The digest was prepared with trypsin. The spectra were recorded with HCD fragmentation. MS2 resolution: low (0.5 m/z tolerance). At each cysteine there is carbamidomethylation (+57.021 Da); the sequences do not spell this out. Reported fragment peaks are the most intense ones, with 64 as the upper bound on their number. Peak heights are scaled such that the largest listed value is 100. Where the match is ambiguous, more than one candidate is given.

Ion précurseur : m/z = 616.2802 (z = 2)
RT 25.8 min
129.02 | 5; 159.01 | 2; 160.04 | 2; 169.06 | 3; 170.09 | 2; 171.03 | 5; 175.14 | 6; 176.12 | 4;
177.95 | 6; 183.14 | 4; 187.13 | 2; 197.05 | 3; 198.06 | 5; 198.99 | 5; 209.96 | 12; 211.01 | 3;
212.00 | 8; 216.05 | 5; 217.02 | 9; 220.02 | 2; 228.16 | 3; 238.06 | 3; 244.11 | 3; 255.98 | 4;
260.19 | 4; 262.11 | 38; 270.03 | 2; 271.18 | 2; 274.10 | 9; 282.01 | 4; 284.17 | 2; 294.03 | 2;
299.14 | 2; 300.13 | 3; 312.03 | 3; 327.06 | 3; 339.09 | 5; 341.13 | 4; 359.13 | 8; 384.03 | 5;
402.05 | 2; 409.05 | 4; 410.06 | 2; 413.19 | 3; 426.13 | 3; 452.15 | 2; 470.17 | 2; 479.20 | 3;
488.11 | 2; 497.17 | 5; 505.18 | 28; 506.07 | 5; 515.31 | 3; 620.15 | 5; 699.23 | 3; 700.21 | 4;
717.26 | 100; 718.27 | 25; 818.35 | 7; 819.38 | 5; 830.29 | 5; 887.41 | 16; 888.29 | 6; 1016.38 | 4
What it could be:
  GASEGLPDGADSR, near certain, 99%
PTMs: none
Error: -1.5 ppm
Intensity explained: 62%
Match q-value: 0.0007
Cleavage: one end was not made by the enzyme
Residues the ladder does not order: G1-A2, G9-D11
Peak identities:
b2 129.02
y1 175.14
b3-H2O 198.06
b3 216.05
y2-H2O 244.11
y2 262.11
b4-H2O 327.06
b5-H2O 384.03
b5 402.05
b6-H2O 497.17
y5 505.18
y5 isotope 506.07
b6 515.31
y6 620.15
y7-NH3 700.21
y7 717.26
y7 isotope 718.27
y8 830.29
y9 887.41
y9 isotope 888.29
y10 1016.38